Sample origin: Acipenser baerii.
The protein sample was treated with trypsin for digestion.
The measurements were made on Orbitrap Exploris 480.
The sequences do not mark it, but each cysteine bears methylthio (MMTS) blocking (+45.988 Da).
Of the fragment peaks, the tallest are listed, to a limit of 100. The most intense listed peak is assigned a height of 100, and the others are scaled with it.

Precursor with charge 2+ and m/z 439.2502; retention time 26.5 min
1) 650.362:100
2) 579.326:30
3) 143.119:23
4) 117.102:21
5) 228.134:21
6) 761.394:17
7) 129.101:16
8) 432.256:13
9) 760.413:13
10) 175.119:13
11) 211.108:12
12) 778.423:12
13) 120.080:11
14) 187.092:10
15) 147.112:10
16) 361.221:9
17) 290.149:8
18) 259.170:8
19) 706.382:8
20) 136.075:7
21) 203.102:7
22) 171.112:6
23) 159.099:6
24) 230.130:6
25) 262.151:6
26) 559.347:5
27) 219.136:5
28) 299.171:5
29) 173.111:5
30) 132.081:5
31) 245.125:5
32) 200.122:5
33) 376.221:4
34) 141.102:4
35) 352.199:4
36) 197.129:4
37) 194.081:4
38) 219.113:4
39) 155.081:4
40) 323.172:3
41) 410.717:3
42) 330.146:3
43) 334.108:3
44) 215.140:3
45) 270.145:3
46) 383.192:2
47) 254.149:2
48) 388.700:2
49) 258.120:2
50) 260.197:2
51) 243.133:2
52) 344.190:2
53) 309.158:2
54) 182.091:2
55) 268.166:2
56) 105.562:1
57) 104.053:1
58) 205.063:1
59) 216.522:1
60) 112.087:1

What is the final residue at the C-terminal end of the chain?
Arginine, i.e. R.

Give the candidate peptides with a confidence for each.
VQAFAVSR
Probability correct: 0.99
Lower-ranked matches: -

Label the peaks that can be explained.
{"175.119": "y1", "262.151": "y2", "361.221": "y3", "432.256": "y4", "579.326": "y5", "650.362": "y6", "778.423": "y7", "228.134": "b2", "299.171": "b3", "245.125": "y2-NH3", "344.190": "y3-NH3", "760.413": "y7-H2O", "761.394": "y7-NH3", "211.108": "b2-NH3", "143.119": "int. AV-CO", "171.112": "int. AV", "219.113": "int. AF", "290.149": "int. AFA", "112.087": "R-NH3 immonium", "120.080": "F immonium"}

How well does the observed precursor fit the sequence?
m/z calculated: 439.2482. Resulting error: +4.7 ppm.